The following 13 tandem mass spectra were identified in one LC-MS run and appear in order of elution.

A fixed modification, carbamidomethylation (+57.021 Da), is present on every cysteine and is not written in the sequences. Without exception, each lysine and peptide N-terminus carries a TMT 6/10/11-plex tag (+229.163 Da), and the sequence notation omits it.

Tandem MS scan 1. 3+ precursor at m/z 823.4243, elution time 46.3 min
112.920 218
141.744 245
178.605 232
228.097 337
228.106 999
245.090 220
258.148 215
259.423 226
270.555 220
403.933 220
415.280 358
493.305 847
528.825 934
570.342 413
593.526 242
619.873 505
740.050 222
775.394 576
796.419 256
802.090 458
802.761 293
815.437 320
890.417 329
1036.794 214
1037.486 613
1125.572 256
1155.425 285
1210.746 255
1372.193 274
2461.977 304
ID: KNGVQAM(ox)VEFDSVQSAQR [strong, 90%]
Matched peaks: 775.394 is y7, 890.417 is y8, 1037.486 is y9, 493.305 is b5 2+, 528.825 is b6 2+, 802.090 is parent-CH4SO 3+

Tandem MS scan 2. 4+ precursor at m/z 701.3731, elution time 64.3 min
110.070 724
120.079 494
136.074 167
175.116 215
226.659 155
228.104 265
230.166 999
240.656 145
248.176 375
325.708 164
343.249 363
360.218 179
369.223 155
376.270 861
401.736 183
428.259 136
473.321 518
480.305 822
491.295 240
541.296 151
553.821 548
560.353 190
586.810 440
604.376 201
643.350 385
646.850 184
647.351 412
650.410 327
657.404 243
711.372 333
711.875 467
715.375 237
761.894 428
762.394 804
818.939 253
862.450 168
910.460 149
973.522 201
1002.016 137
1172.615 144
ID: LHLGSTQNSLTEADFQELGRK [strong, 90%]
Matched peaks: 376.270 is y1, 553.821 is y7 2+, 646.850 is y9 2+, 711.372 is y10 2+, 761.894 is y11 2+, 343.249 is b1, 480.305 is b2, 240.656 is b2 2+, 650.410 is b4, 325.708 is b4 2+, 369.223 is b5 2+, 910.460 is y14-NH3 2+, 360.218 is b5-H2O 2+, 110.070 is immonium H, 120.079 is immonium F, 230.166 is whole tag, 711.875 is y10 2+ isotope

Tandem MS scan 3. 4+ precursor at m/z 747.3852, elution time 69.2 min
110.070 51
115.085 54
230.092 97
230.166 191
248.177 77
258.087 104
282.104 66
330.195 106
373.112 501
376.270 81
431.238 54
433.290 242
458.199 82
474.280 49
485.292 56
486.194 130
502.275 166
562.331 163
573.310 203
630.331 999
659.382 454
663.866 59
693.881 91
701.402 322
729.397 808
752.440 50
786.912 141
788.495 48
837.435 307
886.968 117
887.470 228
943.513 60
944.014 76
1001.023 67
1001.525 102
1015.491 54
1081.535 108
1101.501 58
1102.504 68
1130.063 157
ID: SNAAGVPCDLVTGEERLTVEPEGK [very strong, 99%]
Matched peaks: 376.270 is y1, 433.290 is y2, 562.331 is y3, 659.382 is y4, 330.195 is y4 2+, 693.881 is y10 2+, 786.912 is y12 2+, 837.435 is y13 2+, 886.968 is y14 2+, 943.513 is y15 2+, 1001.023 is y16 2+, 431.238 is b2, 502.275 is b3, 573.310 is b4, 630.331 is b5, 729.397 is b6, 1101.501 is b9, 474.280 is a3, 701.402 is a6, 230.092 is int(PC-CO), 258.087 is int(PC), 373.112 is int(PCD), 486.194 is int(PCDL), 230.166 is whole tag, 887.470 is y14 2+ isotope, 944.014 is y15 2+ isotope, 1001.525 is y16 2+ isotope, 1102.504 is b9 isotope

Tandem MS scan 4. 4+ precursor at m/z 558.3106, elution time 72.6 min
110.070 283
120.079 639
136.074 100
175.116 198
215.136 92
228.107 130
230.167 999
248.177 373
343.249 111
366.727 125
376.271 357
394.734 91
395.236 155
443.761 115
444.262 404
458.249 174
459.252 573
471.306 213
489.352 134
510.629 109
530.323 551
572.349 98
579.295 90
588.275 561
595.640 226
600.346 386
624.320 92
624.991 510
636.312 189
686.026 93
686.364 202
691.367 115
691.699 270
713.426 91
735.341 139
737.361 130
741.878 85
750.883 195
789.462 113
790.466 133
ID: LQEIEELEREAERK [strong, 90%]
Matched peaks: 376.271 is y1, 366.727 is y4 2+, 343.249 is b1, 471.306 is b2, 600.346 is b3, 713.426 is b4, 686.364 is y9-NH3 2+, 750.883 is y10-NH3 2+, 572.349 is a3, 230.167 is whole tag

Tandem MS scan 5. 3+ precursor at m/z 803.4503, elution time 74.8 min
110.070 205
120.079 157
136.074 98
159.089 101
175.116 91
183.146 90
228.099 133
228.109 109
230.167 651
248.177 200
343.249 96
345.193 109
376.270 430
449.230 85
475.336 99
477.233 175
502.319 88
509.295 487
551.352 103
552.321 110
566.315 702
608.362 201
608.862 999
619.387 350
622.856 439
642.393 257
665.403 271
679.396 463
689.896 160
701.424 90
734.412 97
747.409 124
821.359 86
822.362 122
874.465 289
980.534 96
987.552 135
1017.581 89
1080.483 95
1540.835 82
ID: DIKSDNILLGM(ox)DGSVK [very strong, 99%]
Matched peaks: 376.270 is y1, 475.336 is y2, 619.387 is y4, 734.412 is y5, 345.193 is b1, 1017.581 is b5, 509.295 is b5 2+, 566.315 is b6 2+, 622.856 is b7 2+, 679.396 is b8 2+, 874.465 is y7-CH4SO, 987.552 is y8-CH4SO, 230.167 is whole tag

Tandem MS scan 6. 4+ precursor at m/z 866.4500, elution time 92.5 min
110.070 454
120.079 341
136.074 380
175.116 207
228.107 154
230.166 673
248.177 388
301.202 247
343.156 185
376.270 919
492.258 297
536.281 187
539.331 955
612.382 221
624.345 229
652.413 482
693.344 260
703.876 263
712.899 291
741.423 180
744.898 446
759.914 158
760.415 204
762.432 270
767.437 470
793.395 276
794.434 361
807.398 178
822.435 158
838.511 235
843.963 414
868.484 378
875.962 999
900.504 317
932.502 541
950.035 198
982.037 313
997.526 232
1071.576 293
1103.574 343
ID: APTIEQM(ox)KDVYIVQDLM(ox)ETDLYK [very strong, 99%]
Matched peaks: 376.270 is y1, 539.331 is y2, 652.413 is y3, 767.437 is y4, 868.484 is y5, 997.526 is y6, 301.202 is b1, 612.382 is b4, 741.423 is b5, 744.898 is b9 2+, 794.434 is b10 2+, 875.962 is b11 2+, 932.502 is b12 2+, 982.037 is b13 2+, 1103.574 is b15 2+, 343.156 is int(VQD), 136.074 is immonium Y, 230.166 is whole tag

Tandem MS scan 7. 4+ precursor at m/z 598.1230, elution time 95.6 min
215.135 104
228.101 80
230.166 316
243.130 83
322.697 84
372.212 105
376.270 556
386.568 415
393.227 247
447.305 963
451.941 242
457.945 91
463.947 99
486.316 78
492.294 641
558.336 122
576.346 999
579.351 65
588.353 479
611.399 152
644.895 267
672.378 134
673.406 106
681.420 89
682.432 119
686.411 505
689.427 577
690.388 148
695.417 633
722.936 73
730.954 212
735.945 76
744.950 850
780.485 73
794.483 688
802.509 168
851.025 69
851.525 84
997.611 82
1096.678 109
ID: YVPTAGKLTVVILEAK [very strong, 99%]
Matched peaks: 376.270 is y1, 447.305 is y2, 576.346 is y3, 689.427 is y4, 802.509 is y5, 393.227 is b1, 492.294 is b2, 690.388 is b4, 588.353 is b7 2+, 644.895 is b8 2+, 695.417 is b9 2+, 744.950 is b10 2+, 794.483 is b11 2+, 851.025 is b12 2+, 558.336 is y3-H2O, 672.378 is b4-H2O, 579.351 is b7-H2O 2+, 686.411 is b9-H2O 2+, 735.945 is b10-H2O 2+, 215.135 is int(LT), 243.130 is int(LE), 486.316 is int(AGK), 230.166 is whole tag, 851.525 is b12 2+ isotope

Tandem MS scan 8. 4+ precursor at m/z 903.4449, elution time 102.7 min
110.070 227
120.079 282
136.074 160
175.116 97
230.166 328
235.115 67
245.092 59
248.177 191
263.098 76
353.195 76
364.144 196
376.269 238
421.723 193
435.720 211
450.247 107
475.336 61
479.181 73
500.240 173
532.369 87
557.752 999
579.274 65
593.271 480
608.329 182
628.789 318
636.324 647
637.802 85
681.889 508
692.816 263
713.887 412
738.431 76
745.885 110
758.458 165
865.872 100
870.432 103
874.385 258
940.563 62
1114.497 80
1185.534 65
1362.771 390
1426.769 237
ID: YGWPHEDAAQFTDFLIPM(ox)LEM(ox)VPEKR [very strong, 99%]
Matched peaks: 175.116 is y1, 532.369 is y2, 758.458 is y4, 745.885 is y10 2+, 450.247 is b2, 636.324 is b3, 870.432 is b5, 435.720 is b5 2+, 500.240 is b6 2+, 1114.497 is b7, 557.752 is b7 2+, 1185.534 is b8, 593.271 is b8 2+, 628.789 is b9 2+, 692.816 is b10 2+, 874.385 is b13 2+, 940.563 is y6-CH4SO, 1426.769 is y10-CH4SO, 713.887 is y10-CH4SO 2+, 865.872 is b13-NH3 2+, 608.329 is a3, 235.115 is int(PH), 245.092 is int(PM(ox)), 263.098 is int(DF), 364.144 is int(FTD), 479.181 is int(PHED), 110.070 is immonium H, 120.079 is immonium F, 136.074 is immonium Y, 230.166 is whole tag

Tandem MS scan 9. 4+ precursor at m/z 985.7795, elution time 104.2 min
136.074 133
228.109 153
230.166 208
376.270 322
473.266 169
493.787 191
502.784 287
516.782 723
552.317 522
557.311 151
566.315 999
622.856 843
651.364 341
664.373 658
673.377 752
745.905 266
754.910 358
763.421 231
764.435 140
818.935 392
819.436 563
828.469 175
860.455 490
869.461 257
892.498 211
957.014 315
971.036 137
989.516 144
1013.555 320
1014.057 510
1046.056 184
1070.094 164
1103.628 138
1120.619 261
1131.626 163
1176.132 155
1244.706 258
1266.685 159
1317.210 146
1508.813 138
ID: DKENSVLTYQTILEQQILSIDREM(ox)LEK [strong, 90%]
Matched peaks: 376.270 is y1, 473.266 is b4 2+, 516.782 is b5 2+, 1131.626 is b6, 566.315 is b6 2+, 1244.706 is b7, 622.856 is b7 2+, 673.377 is b8 2+, 1508.813 is b9, 754.910 is b9 2+, 818.935 is b10 2+, 869.461 is b11 2+, 557.311 is b6-H2O 2+, 664.373 is b8-H2O 2+, 745.905 is b9-H2O 2+, 860.455 is b11-H2O 2+, 1103.628 is a6, 136.074 is immonium Y, 230.166 is whole tag, 819.436 is b10 2+ isotope

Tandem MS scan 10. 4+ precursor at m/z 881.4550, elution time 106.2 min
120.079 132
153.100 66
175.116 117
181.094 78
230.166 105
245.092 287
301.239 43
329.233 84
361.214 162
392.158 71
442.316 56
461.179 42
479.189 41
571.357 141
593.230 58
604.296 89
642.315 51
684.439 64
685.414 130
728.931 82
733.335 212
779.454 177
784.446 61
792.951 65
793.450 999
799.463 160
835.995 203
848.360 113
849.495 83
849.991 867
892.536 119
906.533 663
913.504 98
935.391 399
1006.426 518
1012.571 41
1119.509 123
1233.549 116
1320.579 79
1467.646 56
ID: VLELDNVKSEIIPM(ox)FSNLASDEQDSVR [very strong, 99%]
Matched peaks: 175.116 is y1, 361.214 is y3, 604.296 is y5, 733.335 is y6, 848.360 is y7, 935.391 is y8, 1006.426 is y9, 1119.509 is y10, 1233.549 is y11, 1320.579 is y12, 1467.646 is y13, 329.233 is b1, 442.316 is b2, 571.357 is b3, 684.439 is b4, 799.463 is b5, 913.504 is b6, 1012.571 is b7, 685.414 is b8 2+, 728.931 is b9 2+, 793.450 is b10 2+, 849.991 is b11 2+, 906.533 is b12 2+, 784.446 is b10-H2O 2+, 301.239 is a1, 245.092 is int(PM(ox)), 392.158 is int(PM(ox)F), 479.189 is int(PM(ox)FS), 593.230 is int(PM(ox)FSN), 120.079 is immonium F, 230.166 is whole tag

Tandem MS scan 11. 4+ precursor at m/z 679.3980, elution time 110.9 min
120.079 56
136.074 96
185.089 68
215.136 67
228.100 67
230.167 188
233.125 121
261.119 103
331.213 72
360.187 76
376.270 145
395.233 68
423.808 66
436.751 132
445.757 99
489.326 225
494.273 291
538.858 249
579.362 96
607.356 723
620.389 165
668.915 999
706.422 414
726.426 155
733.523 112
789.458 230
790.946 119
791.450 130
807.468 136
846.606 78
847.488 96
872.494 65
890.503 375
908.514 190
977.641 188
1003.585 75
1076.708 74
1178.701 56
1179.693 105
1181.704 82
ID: TYIVTTILEDPYVMLKK [very strong, 99%]
Matched peaks: 376.270 is y1, 733.523 is y2, 846.606 is y3, 423.808 is y3 2+, 977.641 is y4, 489.326 is y4 2+, 1076.708 is y5, 538.858 is y5 2+, 620.389 is y6 2+, 668.915 is y7 2+, 726.426 is y8 2+, 790.946 is y9 2+, 847.488 is y10 2+, 331.213 is b1, 494.273 is b2, 607.356 is b3, 706.422 is b4, 807.468 is b5, 908.514 is b6, 789.458 is b5-H2O, 890.503 is b6-H2O, 1003.585 is b7-H2O, 579.362 is a3, 215.136 is int(TI), 233.125 is int(PY-CO), 261.119 is int(PY), 360.187 is int(PYV), 136.074 is immonium Y, 230.167 is whole tag, 791.450 is y9 2+ isotope

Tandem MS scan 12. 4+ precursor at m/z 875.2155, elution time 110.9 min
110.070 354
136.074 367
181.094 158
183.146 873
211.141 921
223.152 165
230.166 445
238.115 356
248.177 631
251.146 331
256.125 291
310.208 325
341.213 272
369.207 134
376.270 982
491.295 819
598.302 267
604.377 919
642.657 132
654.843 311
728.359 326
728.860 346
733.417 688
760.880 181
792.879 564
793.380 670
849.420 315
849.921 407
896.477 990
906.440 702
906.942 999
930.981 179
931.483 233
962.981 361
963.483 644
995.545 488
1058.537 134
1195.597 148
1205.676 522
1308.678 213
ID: HLEGLSEEAIM(ox)ELNLPTGIPIVYELDK [very strong, 99%]
Matched peaks: 376.270 is y1, 491.295 is y2, 604.377 is y3, 733.417 is y4, 896.477 is y5, 995.545 is y6, 1205.676 is y8, 1195.597 is b9, 598.302 is b9 2+, 1308.678 is b10, 654.843 is b10 2+, 728.359 is b11 2+, 792.879 is b12 2+, 849.420 is b13 2+, 906.440 is b14 2+, 962.981 is b15 2+, 183.146 is int(LP-CO), 211.141 is int(LP), 238.115 is int(PTG-H2O), 256.125 is int(PTG), 310.208 is int(PIV), 341.213 is int(LNL), 369.207 is int(LPTG), 110.070 is immonium H, 136.074 is immonium Y, 230.166 is whole tag, 728.860 is b11 2+ isotope, 793.380 is b12 2+ isotope, 849.921 is b13 2+ isotope, 906.942 is b14 2+ isotope, 963.483 is b15 2+ isotope

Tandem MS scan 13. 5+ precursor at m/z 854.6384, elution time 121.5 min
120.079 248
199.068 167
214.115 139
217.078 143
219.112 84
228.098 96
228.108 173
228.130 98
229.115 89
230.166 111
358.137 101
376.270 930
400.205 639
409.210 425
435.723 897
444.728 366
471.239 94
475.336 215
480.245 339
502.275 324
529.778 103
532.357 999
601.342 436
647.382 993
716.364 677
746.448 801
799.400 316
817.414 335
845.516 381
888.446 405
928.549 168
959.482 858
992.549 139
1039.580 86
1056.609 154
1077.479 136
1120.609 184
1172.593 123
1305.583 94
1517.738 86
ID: GTGGVDTAAVGGVFDVSNADRLGFSEVELVQM(ox)VVDGVK [strong, 90%]
Matched peaks: 376.270 is y1, 475.336 is y2, 532.357 is y3, 647.382 is y4, 746.448 is y5, 845.516 is y6, 992.549 is y7, 1120.609 is y8, 502.275 is b4, 601.342 is b5, 716.364 is b6, 817.414 is b7, 888.446 is b8, 959.482 is b9, 1172.593 is b12, 928.549 is y7-CH4SO, 1056.609 is y8-CH4SO, 799.400 is b7-H2O, 199.068 is int(DT-H2O), 214.115 is int(GGV), 217.078 is int(DT), 228.130 is int(VQ), 229.115 is int(EV), 471.239 is int(EVEL), 120.079 is immonium F, 230.166 is whole tag

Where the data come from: Organism(s): Mus musculus. Recorded for this sample: run type: fraction series; material: striatum; mixed conditions: vehicle + L-dopa and sitagliptin + L-dopa; fraction: fraction 07. Peptides were produced with trypsin as the protease. Tandem mass spectra were obtained on Orbitrap Exploris 240 by means of HCD fragmentation.